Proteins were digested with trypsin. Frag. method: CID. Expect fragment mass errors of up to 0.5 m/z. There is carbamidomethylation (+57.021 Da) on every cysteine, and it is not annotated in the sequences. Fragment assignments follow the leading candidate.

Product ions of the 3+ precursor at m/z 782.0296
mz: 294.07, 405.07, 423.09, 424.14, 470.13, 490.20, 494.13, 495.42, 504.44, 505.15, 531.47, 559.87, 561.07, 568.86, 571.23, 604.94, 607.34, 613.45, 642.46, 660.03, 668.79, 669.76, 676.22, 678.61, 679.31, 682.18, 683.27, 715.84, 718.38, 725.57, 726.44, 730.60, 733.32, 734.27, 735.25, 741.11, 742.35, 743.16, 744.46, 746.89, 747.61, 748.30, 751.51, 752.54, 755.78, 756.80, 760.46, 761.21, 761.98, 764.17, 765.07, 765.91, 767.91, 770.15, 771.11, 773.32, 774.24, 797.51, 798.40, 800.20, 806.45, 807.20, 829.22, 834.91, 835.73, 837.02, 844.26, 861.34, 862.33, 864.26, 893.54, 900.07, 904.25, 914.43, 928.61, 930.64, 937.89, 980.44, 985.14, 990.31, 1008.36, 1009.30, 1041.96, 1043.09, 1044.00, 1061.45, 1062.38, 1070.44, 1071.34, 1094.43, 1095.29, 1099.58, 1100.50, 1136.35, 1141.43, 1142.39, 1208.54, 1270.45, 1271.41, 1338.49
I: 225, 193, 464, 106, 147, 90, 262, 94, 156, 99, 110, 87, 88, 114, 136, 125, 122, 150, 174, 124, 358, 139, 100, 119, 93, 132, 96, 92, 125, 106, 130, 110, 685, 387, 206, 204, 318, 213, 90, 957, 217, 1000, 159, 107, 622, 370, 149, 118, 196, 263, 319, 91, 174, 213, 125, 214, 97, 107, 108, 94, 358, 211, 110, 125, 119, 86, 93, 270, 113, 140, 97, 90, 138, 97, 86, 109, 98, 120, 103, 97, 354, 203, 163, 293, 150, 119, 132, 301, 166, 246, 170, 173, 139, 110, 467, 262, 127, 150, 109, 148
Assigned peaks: [(490.20, "y4"), (531.47, "b9^2"), (561.07, "y5"), (568.86, "y10^2"), (604.94, "b10^2"), (642.46, "y11^2"), (668.79, "b11^2"), (676.22, "y6"), (715.84, "y12^2"), (733.32, "y7"), (734.27, "y7 isotope"), (742.35, "b12^2"), (800.20, "b7"), (806.45, "b13^2"), (834.91, "b14^2"), (861.34, "y8"), (862.33, "y8 isotope"), (914.43, "b8"), (930.64, "y16^2"), (1008.36, "y9"), (1009.30, "y9 isotope"), (1043.09, "b18^2"), (1061.45, "b9"), (1099.58, "b19^2 or y19-H2O^2"), (1136.35, "y10"), (1208.54, "b10")]
Likeliest peptide: KDLQDAENFFQFQGDADDLK, probability 99%
PTMs: none | Molecular formula: C103H150N26O37 | Explained intensity: 27% | Cleavages seen: 12 of 19 | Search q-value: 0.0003